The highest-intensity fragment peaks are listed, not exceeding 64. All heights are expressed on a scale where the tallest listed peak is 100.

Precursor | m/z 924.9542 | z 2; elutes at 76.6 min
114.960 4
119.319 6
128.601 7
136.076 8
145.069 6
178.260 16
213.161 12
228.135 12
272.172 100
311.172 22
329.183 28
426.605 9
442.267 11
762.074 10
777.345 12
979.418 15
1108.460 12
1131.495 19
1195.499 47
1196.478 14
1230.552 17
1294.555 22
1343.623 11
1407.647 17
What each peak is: y2 +PR at 272.172, y9 at 979.418, y10 +E at 1108.460, y11 +S at 1195.499, y12 +V at 1294.555, y13 +L at 1407.647, b2 +LN at 228.135, b3 +T at 329.183, b4 +I at 442.267, y11-CH4SO at 1131.495, b3-H2O at 311.172, int LV at 213.161
Top candidate: LNTILVSESDTAAM(ox)DPR
How sure: 99%
Also possible: none in contention
Theoretical neutral mass: 1847.8935 Da
Precursor mass error: +0.2 ppm
Explained intensity: 73%
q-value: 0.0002
Precursor neutral mass: 1847.894 Da

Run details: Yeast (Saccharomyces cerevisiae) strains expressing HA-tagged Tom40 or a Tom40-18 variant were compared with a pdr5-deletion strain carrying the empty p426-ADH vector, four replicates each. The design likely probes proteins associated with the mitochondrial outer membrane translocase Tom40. Sample conditions: organism: Saccharomyces cerevisiae. The peptides result from digestion with trypsin. The technique used to fragment the peptides was HCD.